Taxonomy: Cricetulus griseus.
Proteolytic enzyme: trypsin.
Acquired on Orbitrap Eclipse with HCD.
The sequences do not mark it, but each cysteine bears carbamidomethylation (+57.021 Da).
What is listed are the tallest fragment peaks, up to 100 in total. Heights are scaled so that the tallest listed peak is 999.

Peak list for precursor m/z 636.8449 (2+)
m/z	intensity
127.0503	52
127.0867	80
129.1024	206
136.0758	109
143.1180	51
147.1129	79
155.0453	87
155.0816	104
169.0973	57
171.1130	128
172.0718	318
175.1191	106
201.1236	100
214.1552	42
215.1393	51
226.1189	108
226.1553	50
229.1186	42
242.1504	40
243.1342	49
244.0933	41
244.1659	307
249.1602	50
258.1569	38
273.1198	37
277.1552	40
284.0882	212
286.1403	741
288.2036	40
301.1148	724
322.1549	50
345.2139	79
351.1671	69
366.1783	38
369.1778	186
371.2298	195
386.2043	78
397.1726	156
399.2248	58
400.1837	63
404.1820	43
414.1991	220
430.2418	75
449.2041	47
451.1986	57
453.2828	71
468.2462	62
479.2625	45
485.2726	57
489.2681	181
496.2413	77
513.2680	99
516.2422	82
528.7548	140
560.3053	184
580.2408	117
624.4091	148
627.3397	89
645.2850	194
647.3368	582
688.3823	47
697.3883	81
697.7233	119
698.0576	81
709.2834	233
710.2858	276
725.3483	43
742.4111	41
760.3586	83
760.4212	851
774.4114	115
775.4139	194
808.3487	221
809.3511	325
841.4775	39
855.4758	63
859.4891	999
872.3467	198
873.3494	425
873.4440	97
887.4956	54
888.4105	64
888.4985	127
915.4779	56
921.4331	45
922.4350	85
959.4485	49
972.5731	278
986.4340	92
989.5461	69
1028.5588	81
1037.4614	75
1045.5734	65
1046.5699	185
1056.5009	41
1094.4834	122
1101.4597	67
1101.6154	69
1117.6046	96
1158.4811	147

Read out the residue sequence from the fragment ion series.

The precursor appears at m/z 636.8449 with charge 2+; its neutral mass is 1271.675 Da.

y fragments, read from the C-terminus, starting with one water and one proton (19.018):
y1 147.1129: +128.0951 = K
y2 244.1659: +97.0530 = P
y3 345.2139: +101.0480 = T
y5 489.2681: +144.0542 = tentatively G + S, order unknown
y6 560.3053: +71.0372 = A
y7 647.3368: +87.0315 = S
y8 760.4212: +113.0844 = L/I
y9 859.4891: +99.0679 = V
y10 972.5731: +113.0840 = L/I
y11 1101.6154: +129.0423 = E
Gap from the last y ion to MH+: 171.07 = tentatively G + N, order unknown

From a start of one proton (1.007), the b ions read from the N-terminal end:
b2 172.0718: +171.0645 = tentatively G + N, order unknown
b3 301.1148: +129.0430 = E
b4 414.1991: +113.0843 = L/I
b5 513.2680: +99.0689 = V

Together the steps give <gap 171.0645>ELVLSA<gap 144.0542>TPK, with each open stretch written as its mass. Any L could be I.

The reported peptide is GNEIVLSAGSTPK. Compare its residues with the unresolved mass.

Gap 171.0645 -> GN (171.064)
Gap 144.0542 -> GS (144.053)
Total: 1271.672 Da calculated, 1271.675 Da from the precursor.

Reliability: 99%
Labelled peaks: y1-H2O = 129.10 | y1 = 147.11 | b2-NH3 = 155.05 | b2 = 172.07 | int LS = 201.12 | int EI-CO = 215.14 | y2-H2O = 226.16 | int EI = 243.13 | int NE = 244.09 | y2 = 244.17 | a3 = 273.12 | b3-NH3 = 284.09 | b3 = 301.11 | y3 = 345.21 | int VLSA = 371.23 | a4 = 386.20 | b4-NH3 = 397.17 | b4 = 414.20 | a5 = 485.27 | y5 = 489.27 | b5-NH3 = 496.24 | b5 = 513.27 | y6 = 560.31 | y7 = 647.34 | y8-H2O = 742.41 | y8 = 760.42 | y9-H2O = 841.48 | y9 = 859.49 | y10 = 972.57 | y11 = 1101.62
Likely interfering peptide: LGDLYEEEM(ox)R (2+, m/z 635.79): b2 = 171.11 | y1 = 175.12 | b3 = 286.14 | y2 = 322.15 | b4 = 399.22 | y3 = 451.20 | y4 = 580.24 | y5 = 709.28 | y6 = 872.35